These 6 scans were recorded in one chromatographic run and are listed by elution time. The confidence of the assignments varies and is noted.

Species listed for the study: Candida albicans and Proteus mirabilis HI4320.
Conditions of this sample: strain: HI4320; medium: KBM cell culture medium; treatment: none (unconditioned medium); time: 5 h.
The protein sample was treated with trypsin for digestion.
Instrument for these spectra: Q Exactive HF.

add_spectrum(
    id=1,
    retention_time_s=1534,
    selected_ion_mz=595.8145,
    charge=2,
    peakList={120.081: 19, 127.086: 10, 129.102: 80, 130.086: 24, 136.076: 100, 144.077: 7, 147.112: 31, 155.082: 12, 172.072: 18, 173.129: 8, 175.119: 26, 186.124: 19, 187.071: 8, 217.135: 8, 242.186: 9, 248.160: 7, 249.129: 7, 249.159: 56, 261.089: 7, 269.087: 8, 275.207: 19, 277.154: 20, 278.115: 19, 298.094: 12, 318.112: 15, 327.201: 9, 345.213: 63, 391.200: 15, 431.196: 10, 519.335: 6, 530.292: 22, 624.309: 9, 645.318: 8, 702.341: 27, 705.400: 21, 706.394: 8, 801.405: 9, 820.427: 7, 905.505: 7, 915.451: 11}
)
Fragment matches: y1 +K (147.11), y2 +K (275.21), y4 +MI (519.34), y6 +GE (705.40), y8 +SL (905.51), b2 +NG (172.07), y1-H2O (129.10), y1-NH3 (130.09), b3-NH3 (269.09), a2 (144.08)
Putative peptide: NGNSLGEMIKK (99%)

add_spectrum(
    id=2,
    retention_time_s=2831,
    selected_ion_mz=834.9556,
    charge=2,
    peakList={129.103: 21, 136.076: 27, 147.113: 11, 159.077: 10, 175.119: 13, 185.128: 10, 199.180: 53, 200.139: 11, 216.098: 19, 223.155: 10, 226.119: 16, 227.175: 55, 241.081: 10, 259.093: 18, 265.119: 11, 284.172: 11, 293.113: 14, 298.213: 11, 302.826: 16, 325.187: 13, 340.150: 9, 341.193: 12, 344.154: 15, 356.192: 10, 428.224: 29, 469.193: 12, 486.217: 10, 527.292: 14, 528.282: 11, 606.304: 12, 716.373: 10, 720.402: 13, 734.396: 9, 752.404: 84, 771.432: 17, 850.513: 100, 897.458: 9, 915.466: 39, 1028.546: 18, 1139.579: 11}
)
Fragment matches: y1 +K (147.11), y2 +H (284.17), y3 +G (341.19), y4 +S (428.22), y5 +V (527.29), y7 +PQ (752.40), y8 +Y (915.47), y9 +I (1028.55), b2 +LL (227.18), b3 +A (298.21), y1-H2O (129.10), y7-H2O (734.40), y8-H2O (897.46), y10-NH3 (1139.58), a2 (199.18), internal-AS (159.08), internal-LA (185.13), internal-SQ (216.10), internal-PQ (226.12), internal-PQV (325.19), internal-SQQ (344.15), immonium Y (136.08)
Putative peptide: LLASQQIYPQVSGHK (99%)

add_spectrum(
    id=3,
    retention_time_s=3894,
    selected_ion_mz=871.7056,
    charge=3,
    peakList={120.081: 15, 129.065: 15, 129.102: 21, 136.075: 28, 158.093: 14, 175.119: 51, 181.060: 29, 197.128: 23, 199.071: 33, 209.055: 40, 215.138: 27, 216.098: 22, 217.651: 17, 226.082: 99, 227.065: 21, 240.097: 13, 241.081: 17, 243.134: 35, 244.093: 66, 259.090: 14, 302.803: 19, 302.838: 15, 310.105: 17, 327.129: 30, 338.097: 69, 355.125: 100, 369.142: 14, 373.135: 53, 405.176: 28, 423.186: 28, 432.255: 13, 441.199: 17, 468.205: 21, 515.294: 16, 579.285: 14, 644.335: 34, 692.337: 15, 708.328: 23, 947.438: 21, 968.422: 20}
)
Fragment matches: y1 +R (175.12), y4 +AVS (432.26), y5 +M[Oxidation] (579.29), y6 +E (708.33), b2 +EN (244.09), b3 +E (373.14), y1-NH3 (158.09), y5-CH4SO (515.29), y6-CH4SO (644.34), y9-CH4SO (947.44), b2-H2O (226.08), b2-NH3 (227.07), b3-H2O (355.13), b4-H2O (468.21), a2 (216.10), internal-EL-CO (215.14), internal-EE-H2O (241.08), internal-EL (243.13), internal-EE (259.09)
Putative peptide: ENELEEQVMNDRDTSDEM[Oxidation]AVSR (60%); or ENELEEQVM[Oxidation]NDRDTSDEMAVSR (30%)

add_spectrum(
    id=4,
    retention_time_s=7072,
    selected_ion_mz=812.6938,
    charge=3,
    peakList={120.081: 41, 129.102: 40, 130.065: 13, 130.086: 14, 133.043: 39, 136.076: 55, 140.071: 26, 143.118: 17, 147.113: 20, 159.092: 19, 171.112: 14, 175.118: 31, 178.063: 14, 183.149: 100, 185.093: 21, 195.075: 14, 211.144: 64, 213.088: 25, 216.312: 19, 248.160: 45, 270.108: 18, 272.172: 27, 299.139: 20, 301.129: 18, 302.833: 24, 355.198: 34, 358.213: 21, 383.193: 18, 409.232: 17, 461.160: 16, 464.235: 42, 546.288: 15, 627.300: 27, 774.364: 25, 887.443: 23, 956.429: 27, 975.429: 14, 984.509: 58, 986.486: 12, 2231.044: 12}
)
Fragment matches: y1 +K (147.11), y2 +T (248.16), y4 +SE (464.24), y5 +Y (627.30), y6 +F (774.36), y7 +L (887.44), y8 +P (984.51), y1-H2O (129.10), y1-NH3 (130.09), b2-H2O (213.09), b3-H2O (270.11), b4-H2O (383.19), b8-H2O (956.43), internal-PLF (358.21), internal-YHC[Carbamidomethyl] (461.16), immonium F (120.08), immonium C(cam) (133.04), immonium Y (136.08)
Putative peptide: ETGIYHC[Carbamidomethyl]LC[Carbamidomethyl]C[Carbamidomethyl]SAPLFYSETK (90%)

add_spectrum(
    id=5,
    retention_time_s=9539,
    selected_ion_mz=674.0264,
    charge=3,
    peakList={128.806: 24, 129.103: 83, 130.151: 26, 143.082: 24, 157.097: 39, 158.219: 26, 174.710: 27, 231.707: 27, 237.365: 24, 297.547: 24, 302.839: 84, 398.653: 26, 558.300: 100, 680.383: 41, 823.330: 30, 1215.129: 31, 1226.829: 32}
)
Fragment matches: y6 (680.38), b2 +GV (157.10), a2 (129.10)
Putative peptide: GVEALEQQVAMALHALPSR (60%); or anything else (40%)

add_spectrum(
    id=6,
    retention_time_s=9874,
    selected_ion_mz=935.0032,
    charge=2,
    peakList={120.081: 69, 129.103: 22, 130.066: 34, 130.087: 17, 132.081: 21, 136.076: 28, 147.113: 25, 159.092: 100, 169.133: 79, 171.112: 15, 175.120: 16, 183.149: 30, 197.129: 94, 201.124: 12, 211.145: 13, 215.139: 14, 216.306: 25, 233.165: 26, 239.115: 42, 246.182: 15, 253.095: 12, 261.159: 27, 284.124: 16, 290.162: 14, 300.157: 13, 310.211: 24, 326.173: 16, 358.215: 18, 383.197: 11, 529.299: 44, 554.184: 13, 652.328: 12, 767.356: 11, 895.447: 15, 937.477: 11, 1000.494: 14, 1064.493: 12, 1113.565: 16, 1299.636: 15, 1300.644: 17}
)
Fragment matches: y1 +K (147.11), y2 +V (246.18), y5 +PAD (529.30), y9 (1000.49), y12 +GEL (1299.64), b2 +FL (261.16), b3 +P (358.22), b10 (1113.57), y1-H2O (129.10), y1-NH3 (130.09), a2 (233.17), internal-PAD (284.12), internal-IGE (300.16), internal-LPV (310.21), immonium F (120.08), y12+i (1300.64)
Putative peptide: FLPVIGELDELNPADVK (99%)